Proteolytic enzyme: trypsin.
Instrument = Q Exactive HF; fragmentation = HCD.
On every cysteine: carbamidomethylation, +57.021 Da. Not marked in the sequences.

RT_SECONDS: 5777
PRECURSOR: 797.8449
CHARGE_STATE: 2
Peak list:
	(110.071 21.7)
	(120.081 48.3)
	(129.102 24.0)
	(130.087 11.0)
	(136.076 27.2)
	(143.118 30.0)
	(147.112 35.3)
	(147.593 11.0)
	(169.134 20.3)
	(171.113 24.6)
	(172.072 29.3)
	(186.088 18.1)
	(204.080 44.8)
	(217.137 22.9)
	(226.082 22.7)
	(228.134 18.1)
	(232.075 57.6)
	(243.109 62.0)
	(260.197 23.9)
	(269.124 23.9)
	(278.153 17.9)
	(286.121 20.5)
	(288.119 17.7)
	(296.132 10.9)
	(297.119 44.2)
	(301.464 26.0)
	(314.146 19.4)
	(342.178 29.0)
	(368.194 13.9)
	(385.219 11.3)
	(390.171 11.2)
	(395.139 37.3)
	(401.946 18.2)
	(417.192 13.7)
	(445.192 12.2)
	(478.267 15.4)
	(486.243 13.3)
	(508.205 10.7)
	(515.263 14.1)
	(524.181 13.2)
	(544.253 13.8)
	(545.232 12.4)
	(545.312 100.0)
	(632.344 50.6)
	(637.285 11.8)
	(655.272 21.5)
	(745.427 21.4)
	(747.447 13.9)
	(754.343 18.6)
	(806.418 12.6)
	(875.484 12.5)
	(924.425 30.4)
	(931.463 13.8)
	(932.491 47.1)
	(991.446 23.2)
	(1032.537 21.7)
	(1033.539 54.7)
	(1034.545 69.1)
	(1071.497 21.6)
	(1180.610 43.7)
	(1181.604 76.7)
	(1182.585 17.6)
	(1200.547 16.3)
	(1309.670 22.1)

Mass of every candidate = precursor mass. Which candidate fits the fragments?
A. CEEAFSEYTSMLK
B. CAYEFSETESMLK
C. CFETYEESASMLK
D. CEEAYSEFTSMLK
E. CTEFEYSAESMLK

B; CAYEFSETESMLK.

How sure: 0.99
Fragment ions: imm. F = 120.08; y1-H2O = 129.10; y1-NH3 = 130.09; imm. Y = 136.08; y1 = 147.11; a2 = 204.08; b2 = 232.08; y2 = 260.20; b3 = 395.14; y4 = 478.27; b4 = 524.18; y8 = 924.43; y9 = 1071.50; y10 = 1200.55
Probable second peptide in the scan: VANGAFTGEISPGMIK (2+), giving b2 = 171.11; b4 = 342.18; y5 = 545.31; y6 = 632.34; y7 = 745.43; y10 = 1032.54